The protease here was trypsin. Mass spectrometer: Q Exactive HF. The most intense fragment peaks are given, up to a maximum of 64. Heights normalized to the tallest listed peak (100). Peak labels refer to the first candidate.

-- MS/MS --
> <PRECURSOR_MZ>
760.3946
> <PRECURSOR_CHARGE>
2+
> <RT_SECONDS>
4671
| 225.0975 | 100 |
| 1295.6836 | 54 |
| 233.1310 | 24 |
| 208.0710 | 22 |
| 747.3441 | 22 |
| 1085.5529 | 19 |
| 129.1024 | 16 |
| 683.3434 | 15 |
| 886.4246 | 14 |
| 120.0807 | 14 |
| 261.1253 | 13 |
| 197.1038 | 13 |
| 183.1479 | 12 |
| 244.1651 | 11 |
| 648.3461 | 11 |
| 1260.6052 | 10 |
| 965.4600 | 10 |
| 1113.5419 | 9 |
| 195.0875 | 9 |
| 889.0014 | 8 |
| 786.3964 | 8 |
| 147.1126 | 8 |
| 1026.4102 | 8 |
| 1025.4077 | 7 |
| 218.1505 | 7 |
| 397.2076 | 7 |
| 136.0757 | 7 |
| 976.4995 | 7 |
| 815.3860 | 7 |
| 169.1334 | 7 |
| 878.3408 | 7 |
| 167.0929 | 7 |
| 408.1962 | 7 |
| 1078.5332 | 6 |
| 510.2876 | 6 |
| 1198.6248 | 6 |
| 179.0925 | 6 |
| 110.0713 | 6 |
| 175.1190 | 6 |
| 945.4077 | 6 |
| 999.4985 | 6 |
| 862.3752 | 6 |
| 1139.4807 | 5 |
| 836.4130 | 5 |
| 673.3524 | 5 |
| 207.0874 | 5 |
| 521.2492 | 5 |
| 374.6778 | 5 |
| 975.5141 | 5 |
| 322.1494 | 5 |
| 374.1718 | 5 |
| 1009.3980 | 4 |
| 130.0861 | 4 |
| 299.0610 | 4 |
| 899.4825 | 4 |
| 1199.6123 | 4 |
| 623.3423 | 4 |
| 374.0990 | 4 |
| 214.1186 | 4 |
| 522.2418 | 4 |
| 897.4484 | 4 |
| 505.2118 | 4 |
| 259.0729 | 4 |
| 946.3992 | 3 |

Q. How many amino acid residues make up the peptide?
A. 13 residues.

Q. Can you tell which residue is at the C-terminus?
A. Lysine, symbol K.

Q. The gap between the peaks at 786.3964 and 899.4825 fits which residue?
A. The difference is 113.0861, which corresponds to leucine or isoleucine (L/I), residue mass 113.0841.

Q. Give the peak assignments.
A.
ion	m/z
imm(H)	110.0713
y(1)-H2O	129.1024
y(1)-NH3	130.0861
imm(Y)	136.0757
y(1)	147.1126
a(2)	197.1038
b(2)-H2O	207.0874
y(2)	218.1505
b(2)	225.0975
b(3)	322.1494
int PIGE	397.2076
int PIGEI	510.2876
y(5)	623.3423
y(11) 2+	648.3461
int PIGEIY	673.3524
y(6)	786.3964
b(8)	897.4484
y(7)	899.4825
y(9)	1085.5529
y(10)	1198.6248
y(11)	1295.6836

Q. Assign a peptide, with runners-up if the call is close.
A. SHPIGEIYYEIAK [0.99]

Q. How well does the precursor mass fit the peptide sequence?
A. m/z calculated: 760.3932. Resulting error: +1.8 ppm.

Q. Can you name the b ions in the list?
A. b2, b3 and b8.

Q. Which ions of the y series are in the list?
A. y1, y2, y5, y6, y7, y9, y10 and y11.

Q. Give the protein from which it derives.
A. Iron-sulfur cluster carrier protein (BATR1942_19385, A0ABN3ZG69), residues 330 to 342.